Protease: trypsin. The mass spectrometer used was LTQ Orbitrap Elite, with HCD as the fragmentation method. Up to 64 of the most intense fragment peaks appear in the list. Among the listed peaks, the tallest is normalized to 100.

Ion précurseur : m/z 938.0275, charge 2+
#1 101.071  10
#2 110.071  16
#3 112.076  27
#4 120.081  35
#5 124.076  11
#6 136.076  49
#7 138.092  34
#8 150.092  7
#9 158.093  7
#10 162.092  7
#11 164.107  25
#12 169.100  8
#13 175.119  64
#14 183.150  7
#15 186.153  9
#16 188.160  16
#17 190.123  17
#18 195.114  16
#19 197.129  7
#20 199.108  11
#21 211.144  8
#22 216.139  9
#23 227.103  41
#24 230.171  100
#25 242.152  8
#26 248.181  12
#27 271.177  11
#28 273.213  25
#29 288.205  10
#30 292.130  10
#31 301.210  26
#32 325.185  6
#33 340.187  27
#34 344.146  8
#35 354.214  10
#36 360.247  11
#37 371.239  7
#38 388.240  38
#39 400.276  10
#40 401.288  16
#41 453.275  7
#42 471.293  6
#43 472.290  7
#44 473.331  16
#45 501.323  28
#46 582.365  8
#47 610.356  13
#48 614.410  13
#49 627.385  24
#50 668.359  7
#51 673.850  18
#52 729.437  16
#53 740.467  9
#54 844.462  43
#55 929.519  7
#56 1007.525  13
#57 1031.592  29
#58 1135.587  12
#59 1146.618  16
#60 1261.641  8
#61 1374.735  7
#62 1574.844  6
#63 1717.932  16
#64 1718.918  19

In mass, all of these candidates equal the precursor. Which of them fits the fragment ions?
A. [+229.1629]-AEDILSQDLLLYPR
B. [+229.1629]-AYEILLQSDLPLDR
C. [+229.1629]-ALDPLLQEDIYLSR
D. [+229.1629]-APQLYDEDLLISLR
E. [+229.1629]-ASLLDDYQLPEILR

E: [+229.1629]-ASLLDDYQLPEILR. Matched b and y ions by option: 3 for A, 3 for B, 3 for C, 4 for D and 18 for E.

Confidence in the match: confident, 99%
Matched peaks: 101.071 is Imm-Q, 136.076 is Imm-Y, 158.093 is y1-NH3, 175.119 is y1, 183.150 is LP-CO internal, 199.108 is PE-CO internal, 211.144 is LP internal, 227.103 is PE internal, 230.171 is tag ion, 242.152 is QL internal, 271.177 is y2-NH3, 273.213 is a1, 288.205 is y2, 292.130 is YQ internal, 301.210 is b1, 340.187 is LPE internal, 344.146 is LDD internal, 360.247 is a2, 388.240 is b2, 401.288 is y3, 453.275 is LPEI internal, 473.331 is a3, 501.323 is b3, 610.356 is y5-NH3, 614.410 is b4, 627.385 is y5, 729.437 is b5, 740.467 is y6, 844.462 is b6, 929.519 is parent-NH3++, 1007.525 is b7, 1031.592 is y8, 1135.587 is b8, 1146.618 is y9, 1261.641 is y10, 1374.735 is y11, 1574.844 is y13